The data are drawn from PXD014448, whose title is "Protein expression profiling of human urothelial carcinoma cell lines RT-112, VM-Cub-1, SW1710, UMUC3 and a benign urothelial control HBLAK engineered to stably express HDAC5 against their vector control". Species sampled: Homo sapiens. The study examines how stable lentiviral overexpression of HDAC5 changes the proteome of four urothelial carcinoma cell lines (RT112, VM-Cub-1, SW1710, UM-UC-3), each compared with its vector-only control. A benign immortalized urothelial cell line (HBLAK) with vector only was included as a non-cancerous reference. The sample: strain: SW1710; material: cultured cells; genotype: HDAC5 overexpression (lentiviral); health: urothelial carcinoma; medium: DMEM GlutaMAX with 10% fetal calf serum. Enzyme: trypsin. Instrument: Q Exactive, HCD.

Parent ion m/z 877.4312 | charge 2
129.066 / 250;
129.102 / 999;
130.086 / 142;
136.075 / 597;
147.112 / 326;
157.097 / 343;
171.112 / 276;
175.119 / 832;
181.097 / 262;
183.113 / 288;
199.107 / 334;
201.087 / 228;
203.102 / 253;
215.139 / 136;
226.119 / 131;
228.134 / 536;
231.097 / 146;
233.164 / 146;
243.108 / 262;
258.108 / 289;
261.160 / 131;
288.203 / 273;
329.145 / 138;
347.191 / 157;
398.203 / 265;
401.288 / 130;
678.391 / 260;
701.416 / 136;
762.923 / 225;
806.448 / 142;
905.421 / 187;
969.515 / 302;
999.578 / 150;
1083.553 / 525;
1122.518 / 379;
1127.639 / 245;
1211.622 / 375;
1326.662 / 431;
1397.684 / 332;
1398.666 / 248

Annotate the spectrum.
175.12 y1, 288.20 y2, 401.29 y3, 678.39 y5, 806.45 y6, 969.52 y7, 1083.55 y8, 1211.62 y9, 1326.66 y10, 1397.68 y11, 157.10 b2, 228.13 b3, 129.10 a2, 129.07 GA internal, 201.09 AE internal, 243.11 QN internal, 258.11 GAE internal, 329.15 GAEA internal, 136.08 immonium Y

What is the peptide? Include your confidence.
VGAEADQNYQNYILR (very high, 99%)

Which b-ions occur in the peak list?
b2 and b3.

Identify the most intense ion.
That peak, m/z 129.102, is a2: the first 2 residues (VG), charge 1+, minus CO.

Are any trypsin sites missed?
None present.

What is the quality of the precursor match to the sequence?
m/z (calc) = 877.4288; error = +2.7 ppm.